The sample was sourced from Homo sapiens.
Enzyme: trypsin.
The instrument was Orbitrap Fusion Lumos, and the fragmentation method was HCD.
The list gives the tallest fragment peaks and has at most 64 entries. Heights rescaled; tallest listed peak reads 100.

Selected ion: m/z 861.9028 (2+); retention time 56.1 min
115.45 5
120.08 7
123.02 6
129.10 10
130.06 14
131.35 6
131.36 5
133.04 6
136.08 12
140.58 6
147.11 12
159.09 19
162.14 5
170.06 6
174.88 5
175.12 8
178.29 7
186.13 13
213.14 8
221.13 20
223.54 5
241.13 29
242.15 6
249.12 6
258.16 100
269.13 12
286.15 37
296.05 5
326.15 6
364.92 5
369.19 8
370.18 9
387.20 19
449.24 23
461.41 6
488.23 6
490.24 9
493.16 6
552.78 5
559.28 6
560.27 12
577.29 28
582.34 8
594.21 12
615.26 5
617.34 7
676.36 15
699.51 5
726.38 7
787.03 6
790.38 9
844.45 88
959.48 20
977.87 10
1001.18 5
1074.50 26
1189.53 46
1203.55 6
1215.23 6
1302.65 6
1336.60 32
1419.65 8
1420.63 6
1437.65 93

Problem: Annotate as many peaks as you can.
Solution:
y1: 147.11
y4: 449.24
y5: 577.29
y6: 676.36
y8: 844.45
y9: 959.48
y10: 1074.50
y11: 1189.53
y12: 1336.60
y13: 1437.65
b2: 286.15
b3: 387.20
y1-H2O: 129.10
y5-H2O: 559.28
y5-NH3: 560.27
y13-H2O: 1419.65
y13-NH3: 1420.63
b3-H2O: 369.19
a2: 258.16
int(TF-CO): 221.13
int(TF): 249.12
int(FDDD): 493.16
Imm-F: 120.08
Imm-W: 159.09

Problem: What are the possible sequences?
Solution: WVTFDDDPAVQSSQK
Reliability: high, 99%
Alternative assignments: none close

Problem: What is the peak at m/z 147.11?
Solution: Peak m/z 147.11 -> y1: the last residue (K), charge 1+.

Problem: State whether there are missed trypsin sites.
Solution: None were missed.

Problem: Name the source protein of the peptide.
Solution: Stonin-1 (STON1, Q9Y6Q2), residues 9 to 23.

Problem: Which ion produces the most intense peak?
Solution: The ion observed at m/z 258.16 is a2. It represents the first 2 residues (WV), charge 1+, minus CO.